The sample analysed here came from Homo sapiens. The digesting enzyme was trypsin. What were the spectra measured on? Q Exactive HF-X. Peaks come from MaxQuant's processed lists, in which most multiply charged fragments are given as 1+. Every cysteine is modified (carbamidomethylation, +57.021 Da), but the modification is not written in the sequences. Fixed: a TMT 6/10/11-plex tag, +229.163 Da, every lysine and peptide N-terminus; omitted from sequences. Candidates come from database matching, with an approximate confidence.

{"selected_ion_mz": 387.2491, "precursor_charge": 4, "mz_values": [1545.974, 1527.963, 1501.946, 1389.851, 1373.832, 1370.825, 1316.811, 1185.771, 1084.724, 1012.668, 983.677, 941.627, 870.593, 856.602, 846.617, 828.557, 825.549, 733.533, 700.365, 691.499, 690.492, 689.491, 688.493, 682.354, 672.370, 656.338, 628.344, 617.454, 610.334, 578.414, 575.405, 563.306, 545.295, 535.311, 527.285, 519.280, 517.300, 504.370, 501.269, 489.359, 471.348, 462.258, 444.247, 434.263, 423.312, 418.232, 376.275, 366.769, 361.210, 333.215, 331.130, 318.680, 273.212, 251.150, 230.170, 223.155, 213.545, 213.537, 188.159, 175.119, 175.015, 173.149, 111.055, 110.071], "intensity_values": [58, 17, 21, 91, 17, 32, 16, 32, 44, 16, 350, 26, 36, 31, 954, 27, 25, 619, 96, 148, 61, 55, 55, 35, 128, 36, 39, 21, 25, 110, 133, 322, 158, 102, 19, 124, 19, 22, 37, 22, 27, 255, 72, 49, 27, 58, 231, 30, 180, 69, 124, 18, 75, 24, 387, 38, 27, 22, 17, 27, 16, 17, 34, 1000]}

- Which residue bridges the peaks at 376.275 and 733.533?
  The interval measures 357.258 and matches lysine (K) with a TMT 6/10/11-plex tag, residue mass 357.258.

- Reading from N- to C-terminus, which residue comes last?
  Lysine, symbol K.

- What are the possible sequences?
  1. MTTHLKK: secure, 99%

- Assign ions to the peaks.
  110.071: immonium H
223.155: internal HL-CO
230.170: tag ion
251.150: internal HL
333.215: a1
361.210: b1
376.275: y1
434.263: a2
444.247: b2-H2O
462.258: b2
471.348: internal LK
535.311: a3
545.295: b3-H2O
563.306: b3
672.370: a4
682.354: b4-H2O
700.365: b4
733.533: y2
846.617: y3
983.677: y4
1084.724: y5
1185.771: y6
1545.974: prec

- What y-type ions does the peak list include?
  y1, y2, y3, y4, y5 and y6.